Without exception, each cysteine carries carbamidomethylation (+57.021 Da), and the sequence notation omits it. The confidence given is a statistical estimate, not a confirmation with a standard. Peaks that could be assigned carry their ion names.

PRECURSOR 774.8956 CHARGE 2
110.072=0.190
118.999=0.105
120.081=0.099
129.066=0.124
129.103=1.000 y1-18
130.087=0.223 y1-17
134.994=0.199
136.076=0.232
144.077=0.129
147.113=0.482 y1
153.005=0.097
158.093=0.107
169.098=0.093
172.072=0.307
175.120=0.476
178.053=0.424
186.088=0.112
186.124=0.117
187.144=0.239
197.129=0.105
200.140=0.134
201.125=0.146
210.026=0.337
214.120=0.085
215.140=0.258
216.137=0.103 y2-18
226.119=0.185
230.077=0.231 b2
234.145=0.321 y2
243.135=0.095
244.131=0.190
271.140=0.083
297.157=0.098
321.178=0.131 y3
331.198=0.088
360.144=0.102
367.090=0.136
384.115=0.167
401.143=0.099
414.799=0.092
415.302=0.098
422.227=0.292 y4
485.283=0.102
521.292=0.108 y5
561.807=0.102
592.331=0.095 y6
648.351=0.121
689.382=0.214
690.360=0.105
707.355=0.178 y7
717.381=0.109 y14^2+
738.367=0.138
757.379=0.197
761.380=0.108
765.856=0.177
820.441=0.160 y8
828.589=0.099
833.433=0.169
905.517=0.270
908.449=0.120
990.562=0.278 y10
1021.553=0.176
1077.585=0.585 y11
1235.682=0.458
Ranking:
1. DNNKSGILDAVTSSK (confidence 99%)
Modifications: none
Molecular formula: C63H109N19O26
Monoisotopic mass: 1547.7791 Da
Precursor mass error: -1.6 ppm
Explained intensity: 35%
From protein: DNA-directed RNA polymerase I subunit RPA190 (RPA190, P10964)
Location: 885-899
Residues the ladder does not order: N3-K4, G6-I7

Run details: Species listed for the study: Chlamydomonas reinhardtii and Saccharomyces cerevisiae. The sample: material: cell lysate; medium: full medium with 2% glucose; extract: GFP-Trap co-immunoprecipitation, on-bead tryptic digest. Protein digestion was performed with trypsin. Instrument used: Q Exactive HF. These are deconvoluted peaks, so an ion of higher charge, the precursor included, can appear at its 1+ m/z.